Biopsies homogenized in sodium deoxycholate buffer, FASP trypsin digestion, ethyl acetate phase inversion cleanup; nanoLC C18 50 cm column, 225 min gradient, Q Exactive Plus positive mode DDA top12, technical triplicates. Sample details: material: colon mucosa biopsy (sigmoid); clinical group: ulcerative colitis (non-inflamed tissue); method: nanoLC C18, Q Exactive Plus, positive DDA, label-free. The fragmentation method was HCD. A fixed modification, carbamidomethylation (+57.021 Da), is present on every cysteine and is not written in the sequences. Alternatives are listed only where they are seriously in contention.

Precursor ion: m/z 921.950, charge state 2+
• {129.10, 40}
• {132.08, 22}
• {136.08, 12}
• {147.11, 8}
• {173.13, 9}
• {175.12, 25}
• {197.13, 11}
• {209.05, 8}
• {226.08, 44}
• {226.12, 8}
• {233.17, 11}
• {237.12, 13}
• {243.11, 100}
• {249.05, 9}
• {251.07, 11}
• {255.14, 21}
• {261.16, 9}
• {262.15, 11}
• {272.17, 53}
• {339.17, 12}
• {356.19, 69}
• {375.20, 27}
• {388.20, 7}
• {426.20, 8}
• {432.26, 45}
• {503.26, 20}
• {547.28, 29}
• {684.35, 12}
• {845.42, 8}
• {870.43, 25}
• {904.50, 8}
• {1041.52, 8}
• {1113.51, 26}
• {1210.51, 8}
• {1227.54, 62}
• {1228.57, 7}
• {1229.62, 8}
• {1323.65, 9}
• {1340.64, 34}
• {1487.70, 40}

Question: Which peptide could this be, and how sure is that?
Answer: NQIFINNEWHDAVSR
How sure: very high

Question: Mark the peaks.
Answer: 175.12 = y1; 226.08 = b2-NH3; 233.17 = int IF-CO; 243.11 = b2; 261.16 = int IF; 262.15 = y2; 339.17 = b3-NH3; 356.19 = b3; 375.20 = int FIN; 432.26 = y4; 503.26 = b4; 547.28 = y5; 684.35 = y6; 870.43 = y7; 1113.51 = y9; 1210.51 = y10-NH3; 1227.54 = y10; 1340.64 = y11; 1487.70 = y12

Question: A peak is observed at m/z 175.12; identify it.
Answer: The peak at m/z 175.12 comes from y1, that is, the last residue (R), charge 1+.

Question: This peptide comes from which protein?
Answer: Aldehyde dehydrogenase, mitochondrial (ALDH2, P05091), residues 37 to 51.